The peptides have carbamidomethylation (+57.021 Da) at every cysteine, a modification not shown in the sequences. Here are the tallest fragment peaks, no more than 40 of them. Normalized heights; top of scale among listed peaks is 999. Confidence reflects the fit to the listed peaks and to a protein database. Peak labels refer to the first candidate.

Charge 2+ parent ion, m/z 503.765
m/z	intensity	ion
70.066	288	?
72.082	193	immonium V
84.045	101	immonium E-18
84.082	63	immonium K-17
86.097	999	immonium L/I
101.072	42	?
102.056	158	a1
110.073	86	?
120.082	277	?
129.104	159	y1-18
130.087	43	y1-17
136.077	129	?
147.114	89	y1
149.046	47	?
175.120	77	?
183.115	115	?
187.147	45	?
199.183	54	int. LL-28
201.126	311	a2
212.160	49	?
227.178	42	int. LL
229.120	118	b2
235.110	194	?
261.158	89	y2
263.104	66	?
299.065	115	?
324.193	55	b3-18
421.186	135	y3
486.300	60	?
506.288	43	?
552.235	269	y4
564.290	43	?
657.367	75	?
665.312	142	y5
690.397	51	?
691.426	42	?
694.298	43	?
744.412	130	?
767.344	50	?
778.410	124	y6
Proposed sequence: EVLLMCNK [99%]
Modifications: only the fixed ones
Theoretical neutral mass: 1005.4987 Da
Bond coverage: 6 of 7
Protein's organism: Homo sapiens
Precursor neutral mass: 1005.515 Da
Termini: one end was not made by the enzyme
Residues the ladder does not order: E1-V2

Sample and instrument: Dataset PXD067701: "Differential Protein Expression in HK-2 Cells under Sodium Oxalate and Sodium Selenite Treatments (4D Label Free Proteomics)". The sample was prepared from Homo sapiens. Sample conditions: strain: HK-2; material: cells; treatment: sodium oxalate. Proteolysis: trypsin. The peptide ions were fragmented by HCD; the mass spectrometer was Q Exactive.